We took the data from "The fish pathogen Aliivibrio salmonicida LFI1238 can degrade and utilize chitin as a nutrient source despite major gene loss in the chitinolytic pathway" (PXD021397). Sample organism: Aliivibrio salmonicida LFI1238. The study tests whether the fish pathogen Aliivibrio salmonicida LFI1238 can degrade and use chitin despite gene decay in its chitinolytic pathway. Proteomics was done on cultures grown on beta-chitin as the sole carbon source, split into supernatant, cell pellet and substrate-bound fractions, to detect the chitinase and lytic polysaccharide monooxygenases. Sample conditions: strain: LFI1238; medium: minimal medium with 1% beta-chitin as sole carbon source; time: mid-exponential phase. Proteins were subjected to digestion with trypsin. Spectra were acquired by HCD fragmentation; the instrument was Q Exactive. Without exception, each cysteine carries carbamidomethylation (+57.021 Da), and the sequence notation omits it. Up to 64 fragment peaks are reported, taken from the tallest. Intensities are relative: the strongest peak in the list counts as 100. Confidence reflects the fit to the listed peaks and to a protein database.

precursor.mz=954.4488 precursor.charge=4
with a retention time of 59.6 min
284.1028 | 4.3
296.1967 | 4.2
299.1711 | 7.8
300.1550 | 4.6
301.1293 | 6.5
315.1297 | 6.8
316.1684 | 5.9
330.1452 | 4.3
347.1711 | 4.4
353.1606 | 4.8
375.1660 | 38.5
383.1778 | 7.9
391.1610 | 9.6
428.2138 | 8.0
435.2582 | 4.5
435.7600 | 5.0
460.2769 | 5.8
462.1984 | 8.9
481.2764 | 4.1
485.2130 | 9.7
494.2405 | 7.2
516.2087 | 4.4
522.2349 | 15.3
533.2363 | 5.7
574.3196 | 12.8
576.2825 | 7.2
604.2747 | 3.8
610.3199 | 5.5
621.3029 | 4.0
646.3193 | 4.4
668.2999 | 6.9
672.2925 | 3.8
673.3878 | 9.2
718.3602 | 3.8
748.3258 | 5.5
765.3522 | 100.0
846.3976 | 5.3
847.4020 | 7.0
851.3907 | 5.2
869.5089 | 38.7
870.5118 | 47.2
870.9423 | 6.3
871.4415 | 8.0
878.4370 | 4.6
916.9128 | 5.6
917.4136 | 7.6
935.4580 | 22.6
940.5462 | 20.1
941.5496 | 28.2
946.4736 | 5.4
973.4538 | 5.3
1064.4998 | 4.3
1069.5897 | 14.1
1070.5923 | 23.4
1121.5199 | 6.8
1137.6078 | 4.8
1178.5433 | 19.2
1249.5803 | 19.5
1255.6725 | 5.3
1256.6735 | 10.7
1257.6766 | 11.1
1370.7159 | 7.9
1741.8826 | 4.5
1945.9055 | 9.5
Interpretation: MLATGVDM(+15.99)FLDIHGDEAIPYNFVAGGEGIPSYNER
ID confidence: 85%
Modified residues: oxidation on M8
Chemical formula: C169H252N42O55S2
Calculated monoisotopic mass: 3813.7655 Da
Precursor error: +0.2 ppm
Organism: Aliivibrio salmonicida
Precursor neutral mass: 3813.766 Da
Explained peaks:
300.1550 int. EGI
315.1297 int. AGGE
316.1684 b3
375.1660 int. PYN
383.1778 y6++
462.1984 int. PSYN
522.2349 int. PYNF
621.3029 int. PYNFV
668.2999 y5
748.3258 y6-NH3
765.3522 y6
878.4370 y7
916.9128 b17++
917.4136 b17++ M+1
935.4580 y8
973.4538 b18++
1064.4998 y9
1121.5199 y10
1178.5433 y11
1249.5803 y12
1945.9055 b18